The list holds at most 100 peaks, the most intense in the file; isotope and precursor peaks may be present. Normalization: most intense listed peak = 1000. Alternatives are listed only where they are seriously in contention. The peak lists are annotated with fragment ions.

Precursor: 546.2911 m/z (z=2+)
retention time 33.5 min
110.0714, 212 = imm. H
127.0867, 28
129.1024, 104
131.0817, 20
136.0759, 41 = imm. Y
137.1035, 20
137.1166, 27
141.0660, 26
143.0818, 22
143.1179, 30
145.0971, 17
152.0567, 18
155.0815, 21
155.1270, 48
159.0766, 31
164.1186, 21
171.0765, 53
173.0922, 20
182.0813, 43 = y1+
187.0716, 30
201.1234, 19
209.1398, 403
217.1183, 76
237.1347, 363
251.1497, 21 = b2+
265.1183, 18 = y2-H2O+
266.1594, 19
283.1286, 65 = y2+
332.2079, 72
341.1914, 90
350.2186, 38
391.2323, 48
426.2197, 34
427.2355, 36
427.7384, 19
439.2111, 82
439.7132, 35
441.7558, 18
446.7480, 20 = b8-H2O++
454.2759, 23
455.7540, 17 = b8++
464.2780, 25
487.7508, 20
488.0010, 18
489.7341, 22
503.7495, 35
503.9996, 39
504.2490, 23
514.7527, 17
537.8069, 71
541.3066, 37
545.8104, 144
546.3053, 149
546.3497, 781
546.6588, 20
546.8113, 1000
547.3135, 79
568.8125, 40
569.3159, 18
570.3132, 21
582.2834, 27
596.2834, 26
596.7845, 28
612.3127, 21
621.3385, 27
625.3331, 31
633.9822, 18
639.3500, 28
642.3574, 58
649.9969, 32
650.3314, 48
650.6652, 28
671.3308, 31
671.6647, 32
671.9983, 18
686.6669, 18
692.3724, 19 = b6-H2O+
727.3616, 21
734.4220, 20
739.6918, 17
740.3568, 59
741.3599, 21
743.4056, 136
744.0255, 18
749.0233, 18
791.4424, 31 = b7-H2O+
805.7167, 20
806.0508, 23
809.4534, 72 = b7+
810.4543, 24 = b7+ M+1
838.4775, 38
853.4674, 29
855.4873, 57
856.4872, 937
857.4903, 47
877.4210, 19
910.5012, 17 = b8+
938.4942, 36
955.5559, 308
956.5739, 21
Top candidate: HIKTETVTY (very likely, 90%)
Modified residues: none
Elemental formula: C49H78N12O16
Calculated mass: 1090.5659 Da
Precursor mass error: +1.6 ppm
Backbone bonds with an ion: 3 of 8
Protein match: Trafficking kinesin-binding protein 2 (TRAK2, O60296)
Organism: Homo sapiens
Neutral mass: 1090.568 Da

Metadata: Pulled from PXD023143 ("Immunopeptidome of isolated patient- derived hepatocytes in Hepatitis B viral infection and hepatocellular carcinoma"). Sampled organism(s): Homo sapiens. Recorded for this sample: extract: HLA-I bound peptides (immunoprecipitation). Sample preparation did not include digestion with a protease. Acquisition details: instrument Orbitrap Fusion Lumos, fragmentation HCD.